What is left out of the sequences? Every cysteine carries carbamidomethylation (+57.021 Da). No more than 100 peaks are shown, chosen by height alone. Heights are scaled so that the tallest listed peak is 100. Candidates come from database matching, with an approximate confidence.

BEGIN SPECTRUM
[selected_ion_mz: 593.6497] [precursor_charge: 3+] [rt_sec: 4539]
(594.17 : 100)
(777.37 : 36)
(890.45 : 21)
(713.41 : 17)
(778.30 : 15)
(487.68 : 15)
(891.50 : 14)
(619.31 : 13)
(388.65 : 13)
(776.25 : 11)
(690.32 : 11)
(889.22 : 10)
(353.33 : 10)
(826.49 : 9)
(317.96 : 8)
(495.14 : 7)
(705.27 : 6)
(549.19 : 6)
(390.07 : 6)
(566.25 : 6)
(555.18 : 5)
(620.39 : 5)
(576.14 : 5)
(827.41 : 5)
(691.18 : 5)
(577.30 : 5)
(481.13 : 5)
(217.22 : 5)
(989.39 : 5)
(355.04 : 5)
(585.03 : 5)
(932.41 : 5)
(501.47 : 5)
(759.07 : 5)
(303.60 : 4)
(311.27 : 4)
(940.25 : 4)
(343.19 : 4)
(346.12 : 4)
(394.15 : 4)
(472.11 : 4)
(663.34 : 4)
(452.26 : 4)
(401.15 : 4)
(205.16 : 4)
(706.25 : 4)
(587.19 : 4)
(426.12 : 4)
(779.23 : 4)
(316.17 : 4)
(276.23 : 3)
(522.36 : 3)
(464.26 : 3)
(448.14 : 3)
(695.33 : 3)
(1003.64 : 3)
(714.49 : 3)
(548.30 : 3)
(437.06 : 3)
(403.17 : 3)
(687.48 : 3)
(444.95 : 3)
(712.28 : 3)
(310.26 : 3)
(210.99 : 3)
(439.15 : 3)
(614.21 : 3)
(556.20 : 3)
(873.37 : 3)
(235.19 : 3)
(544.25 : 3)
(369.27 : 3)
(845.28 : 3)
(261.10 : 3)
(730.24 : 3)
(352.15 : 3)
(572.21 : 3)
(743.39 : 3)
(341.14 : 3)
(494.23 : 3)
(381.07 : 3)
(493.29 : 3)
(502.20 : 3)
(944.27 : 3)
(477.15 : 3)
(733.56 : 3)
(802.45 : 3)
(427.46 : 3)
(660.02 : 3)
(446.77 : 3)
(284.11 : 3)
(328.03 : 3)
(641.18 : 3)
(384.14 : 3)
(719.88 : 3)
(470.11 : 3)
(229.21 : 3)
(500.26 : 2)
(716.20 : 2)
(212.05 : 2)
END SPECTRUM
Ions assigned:
401.15: y3+
548.30: y4+
619.31: y5+
310.26: y5++
690.32: y6+
777.37: y7+
890.45: y8+
695.33: y13++
390.07: b4+
705.27: b7+
776.25: b8+
388.65: b8++
743.39: y14-H2O++
470.11: b5-NH3+
620.39: y5+ isotope
691.18: y6+ isotope
706.25: b7+ isotope
778.30: y7+ isotope
891.50: y8+ isotope
Leading candidate: GM[Oxidation]ANPFAAILSAAM[Oxidation]LLR (near certain)
Elemental formula: C78H131N21O22S2 | Calculated monoisotopic mass: 1777.9219 Da | Taxon: Bacillus subtilis | Observed mass: 1777.927 Da

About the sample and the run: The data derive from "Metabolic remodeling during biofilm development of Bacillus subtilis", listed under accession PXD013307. The material is from Bacillus subtilis subsp. subtilis NCIB 3610 = ATCC 6051 = DSM 10. Conditions of this sample: strain: NCIB 3610; material: pellicle biofilm cells; time: 28 h. The enzyme used for digestion was trypsin. Frag. method: HCD. Fragment m/z values are accurate only to about 0.5.